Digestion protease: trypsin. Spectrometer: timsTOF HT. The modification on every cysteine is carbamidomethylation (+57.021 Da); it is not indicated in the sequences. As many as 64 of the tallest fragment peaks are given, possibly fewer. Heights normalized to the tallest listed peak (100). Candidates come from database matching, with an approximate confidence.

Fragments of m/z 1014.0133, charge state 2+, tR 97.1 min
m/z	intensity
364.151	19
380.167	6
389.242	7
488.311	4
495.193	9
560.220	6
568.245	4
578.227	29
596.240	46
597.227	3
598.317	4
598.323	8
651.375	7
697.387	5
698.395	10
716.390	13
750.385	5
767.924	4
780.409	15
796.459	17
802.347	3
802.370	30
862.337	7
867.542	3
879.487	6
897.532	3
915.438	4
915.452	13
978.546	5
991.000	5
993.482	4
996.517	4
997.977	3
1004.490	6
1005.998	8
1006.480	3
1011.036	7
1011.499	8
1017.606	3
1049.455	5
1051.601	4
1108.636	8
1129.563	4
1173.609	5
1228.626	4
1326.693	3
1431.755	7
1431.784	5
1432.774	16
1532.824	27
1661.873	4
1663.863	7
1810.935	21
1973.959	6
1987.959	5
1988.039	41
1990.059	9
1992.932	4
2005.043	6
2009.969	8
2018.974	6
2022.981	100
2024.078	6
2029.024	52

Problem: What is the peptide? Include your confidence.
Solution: SEFMTPEQVVVEYVELK
Match probability: 0.99
Other contenders: n/a

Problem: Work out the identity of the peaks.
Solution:
364.15,b3
380.17,internal FMT
389.24,y3
488.31,y4
495.19,b4
568.25,a5
578.23,b5-H2O
596.24,b5
651.38,y5
716.39,y12²⁺
780.41,y6
879.49,y7
978.55,y8
1049.46,b9
1431.78,y12
1532.82,y13
1663.86,y14
1810.94,y15